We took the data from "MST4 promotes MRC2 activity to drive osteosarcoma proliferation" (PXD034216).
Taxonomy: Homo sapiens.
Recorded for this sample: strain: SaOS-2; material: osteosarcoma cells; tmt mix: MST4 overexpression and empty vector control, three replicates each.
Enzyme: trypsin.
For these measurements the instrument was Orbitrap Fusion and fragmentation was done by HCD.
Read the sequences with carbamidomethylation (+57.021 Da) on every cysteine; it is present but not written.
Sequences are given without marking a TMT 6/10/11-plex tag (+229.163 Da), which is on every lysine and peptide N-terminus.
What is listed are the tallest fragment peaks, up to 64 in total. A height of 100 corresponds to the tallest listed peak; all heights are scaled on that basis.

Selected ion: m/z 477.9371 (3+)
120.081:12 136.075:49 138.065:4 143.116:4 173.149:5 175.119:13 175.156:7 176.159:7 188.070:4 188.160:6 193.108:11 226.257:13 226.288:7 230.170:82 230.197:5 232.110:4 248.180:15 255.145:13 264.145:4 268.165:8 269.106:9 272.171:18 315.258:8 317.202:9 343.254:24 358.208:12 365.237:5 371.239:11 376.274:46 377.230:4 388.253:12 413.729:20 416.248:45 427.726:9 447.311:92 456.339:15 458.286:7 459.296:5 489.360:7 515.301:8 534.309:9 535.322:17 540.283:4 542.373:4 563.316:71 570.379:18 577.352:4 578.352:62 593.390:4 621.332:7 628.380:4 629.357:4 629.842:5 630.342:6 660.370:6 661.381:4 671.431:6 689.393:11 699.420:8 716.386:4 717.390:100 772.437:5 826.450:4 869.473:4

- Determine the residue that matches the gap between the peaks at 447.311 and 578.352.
  Difference 131.041, in line with methionine (M) (residue mass 131.040).

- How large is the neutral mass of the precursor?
  The m/z less the proton mass (1.00728), all multiplied by 3, is 1430.789 Da.

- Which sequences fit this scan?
  WFPGHMAK
Confidence in the match: 99%

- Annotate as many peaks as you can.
  imm. F (120.081) | whole tag (230.170) | HM internal (269.106) | y4++ (358.208) | y1 (376.274) | a1 (388.253) | b1 (416.248) | b5++ (427.726) | y2 (447.311) | a2 (535.322) | b2 (563.316) | y3 (578.352) | b3 (660.370) | a4 (689.393) | b4 (717.390) | y5 (772.437)